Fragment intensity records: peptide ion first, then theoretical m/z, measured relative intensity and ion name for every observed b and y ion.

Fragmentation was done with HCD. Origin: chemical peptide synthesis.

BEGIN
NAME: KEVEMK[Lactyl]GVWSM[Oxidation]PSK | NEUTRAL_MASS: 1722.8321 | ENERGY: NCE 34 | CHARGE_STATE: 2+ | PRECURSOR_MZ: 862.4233
# m/z (Th)|Relative|label
617.296|999|b5
1246.614|204|b10
147.113|185|y1
357.213|177|b3
817.412|176|b6
486.256|112|b4
258.145|94|b2
331.198|70|y3
END

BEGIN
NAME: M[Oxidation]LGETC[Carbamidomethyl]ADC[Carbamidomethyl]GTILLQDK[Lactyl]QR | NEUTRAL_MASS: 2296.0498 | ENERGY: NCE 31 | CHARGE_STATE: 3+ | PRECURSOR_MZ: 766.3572
# m/z (Th)|Relative|label
795.401|999|y13 2+
746.379|834|y5
859.463|808|y6
175.119|648|y1
972.547|524|y7
618.321|413|y4
503.294|198|y3
261.127|192|b2
430.235|144|y6 2+
447.191|115|b4
303.178|103|y2
1018.972|88|y17 2+
1243.700|58|y10
1085.631|56|y8
1186.679|38|y9
373.693|25|y5 2+
318.148|18|b3
543.319|13|y8 2+
152.092|13|y2 2+
708.269|10|b6
END

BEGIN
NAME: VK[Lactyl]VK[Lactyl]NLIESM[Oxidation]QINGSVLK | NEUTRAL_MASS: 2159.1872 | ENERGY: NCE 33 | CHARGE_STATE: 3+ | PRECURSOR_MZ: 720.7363
# m/z (Th)|Relative|label
826.503|999|b6
713.419|881|b5
617.362|854|y6
300.192|828|b2
413.755|525|b6 2+
858.504|514|y8
357.213|503|b5 2+
730.446|470|y7
147.113|454|y1
1092.572|425|y10
1221.614|411|y11
260.197|407|y2
503.319|333|y5
399.260|329|b3
599.376|258|b4
939.587|165|b7
1005.540|139|y9
359.265|113|y3
470.297|97|b7 2+
446.297|90|y4
1334.698|86|y12
1068.630|73|b8
END

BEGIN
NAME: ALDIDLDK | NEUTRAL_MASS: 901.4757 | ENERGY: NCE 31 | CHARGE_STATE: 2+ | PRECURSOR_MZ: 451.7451
# m/z (Th)|Relative|label
718.362|999|y6
185.128|415|b2
147.113|334|y1
375.224|248|y3
490.251|247|y4
603.335|223|y5
262.140|184|y2
300.155|98|b3
831.446|58|y7
302.171|29|y5 2+
END

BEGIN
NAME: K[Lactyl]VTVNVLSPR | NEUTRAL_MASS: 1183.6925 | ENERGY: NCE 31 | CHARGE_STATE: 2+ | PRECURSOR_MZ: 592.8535
# m/z (Th)|Relative|label
885.515|999|y8
175.119|585|y1
300.192|340|b2
685.399|294|y6
401.239|273|b3
272.172|250|y2
472.288|201|y4
359.204|189|y3
784.468|179|y7
571.356|143|y5
984.584|96|y9
357.213|88|b6 2+
614.351|52|b5
286.182|29|y5 2+
713.419|13|b6
826.503|5|b7
END

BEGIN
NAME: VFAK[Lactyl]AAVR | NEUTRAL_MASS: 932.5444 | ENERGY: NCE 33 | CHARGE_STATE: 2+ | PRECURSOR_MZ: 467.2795
# m/z (Th)|Relative|label
687.415|999|y6
175.119|994|y1
247.144|339|b2
834.483|255|y7
616.378|232|y5
416.262|177|y4
345.224|63|y3
END